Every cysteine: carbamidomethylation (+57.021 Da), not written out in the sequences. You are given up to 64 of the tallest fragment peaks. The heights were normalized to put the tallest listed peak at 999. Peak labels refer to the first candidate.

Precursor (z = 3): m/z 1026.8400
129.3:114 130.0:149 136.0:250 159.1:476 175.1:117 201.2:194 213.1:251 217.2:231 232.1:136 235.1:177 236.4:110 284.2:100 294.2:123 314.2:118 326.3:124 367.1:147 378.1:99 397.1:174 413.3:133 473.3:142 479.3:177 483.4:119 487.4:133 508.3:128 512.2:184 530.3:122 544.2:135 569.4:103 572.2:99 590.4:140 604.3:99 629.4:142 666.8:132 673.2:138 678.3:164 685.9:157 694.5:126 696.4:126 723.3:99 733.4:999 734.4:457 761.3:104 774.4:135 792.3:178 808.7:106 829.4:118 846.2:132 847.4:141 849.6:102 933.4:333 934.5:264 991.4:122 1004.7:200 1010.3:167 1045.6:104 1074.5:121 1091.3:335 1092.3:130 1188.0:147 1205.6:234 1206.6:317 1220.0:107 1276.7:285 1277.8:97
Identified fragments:
y1	175.1
y2	232.1
y4	508.3
y6	733.4
y8	933.4
y9	1004.7
y10	1091.3
y11	1205.6
y12	1276.7
y15 2+	846.2
b3	378.1
b4	479.3
b7	792.3
y7-NH3	829.4
y10-NH3	1074.5
b6-H2O	673.2
b7-H2O	774.4
a2	235.1
immonium Y	136.0
immonium W	159.1
y6 isotope	734.4
y10 isotope	1092.3
y12 isotope	1277.8
Plausible peptides: {"VYDTPDTPTIATLVEWANSASLPQFEGR": 0.90}
PTMs: none
Elemental formula: C138H208N34O46
Mass error: -0.0 ppm
Intensity explained: 48%
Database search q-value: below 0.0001

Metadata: Species of origin: Mycolicibacterium smegmatis. The sample: material: whole cells; medium: Middlebrook 7H9; time: mid-exponential phase (OD600 0.8); genotype: wild type. Proteins were proteolysed with trypsin. Instrument of acquisition: Orbitrap Fusion. Fragment tolerance: 0.5 m/z.